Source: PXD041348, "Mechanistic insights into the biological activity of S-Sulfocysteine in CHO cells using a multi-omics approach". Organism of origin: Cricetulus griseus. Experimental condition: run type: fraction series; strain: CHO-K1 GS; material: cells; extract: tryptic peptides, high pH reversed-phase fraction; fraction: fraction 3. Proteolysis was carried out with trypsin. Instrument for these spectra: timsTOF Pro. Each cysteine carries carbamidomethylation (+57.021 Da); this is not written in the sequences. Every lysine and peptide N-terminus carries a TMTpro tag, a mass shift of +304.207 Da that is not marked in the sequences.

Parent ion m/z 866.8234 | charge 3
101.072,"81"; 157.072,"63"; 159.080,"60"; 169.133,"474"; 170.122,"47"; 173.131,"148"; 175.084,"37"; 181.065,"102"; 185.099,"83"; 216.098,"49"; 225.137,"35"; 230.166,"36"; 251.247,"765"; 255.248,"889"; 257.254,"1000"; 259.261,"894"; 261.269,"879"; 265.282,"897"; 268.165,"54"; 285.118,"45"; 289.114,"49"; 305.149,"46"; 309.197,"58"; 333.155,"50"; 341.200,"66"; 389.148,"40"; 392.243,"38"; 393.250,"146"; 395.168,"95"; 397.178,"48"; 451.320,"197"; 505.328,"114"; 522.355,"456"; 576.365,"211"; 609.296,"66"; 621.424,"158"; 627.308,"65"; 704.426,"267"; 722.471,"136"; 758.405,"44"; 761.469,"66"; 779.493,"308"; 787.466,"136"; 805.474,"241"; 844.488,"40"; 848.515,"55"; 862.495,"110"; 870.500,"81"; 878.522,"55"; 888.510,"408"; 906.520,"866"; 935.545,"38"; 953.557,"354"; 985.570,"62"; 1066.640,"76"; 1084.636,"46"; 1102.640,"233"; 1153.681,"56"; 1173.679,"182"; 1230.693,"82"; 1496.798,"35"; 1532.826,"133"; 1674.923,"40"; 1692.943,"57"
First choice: SIAQTTPVAGSQSLSSGTVAK
Chance of being right: 99%
Other candidates: none
Mass error: -1.4 ppm | Matched intensity: 41% | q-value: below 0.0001 | Neutral mass: 2597.448 Da | Order not fixed by the main ion series: P7-V8, S11-Q12
What each peak is:
101.072 → imm(Q)
216.098 → internal-AGS
268.165 → internal-PVA
392.243 → b1
451.320 → y1
505.328 → b2
522.355 → y2
576.365 → b3
621.424 → y3
704.426 → b4
722.471 → y4
779.493 → y5
787.466 → b5-18
805.474 → b5
848.515 → y6-18
878.522 → a6
888.510 → b6-18
906.520 → b6
935.545 → y7-18
953.557 → y7
985.570 → b7-18
1066.640 → y8
1084.636 → b8-18
1102.640 → b8
1153.681 → y9
1173.679 → b9
1230.693 → b10
1532.826 → b13
1674.923 → y15-18
1692.943 → y15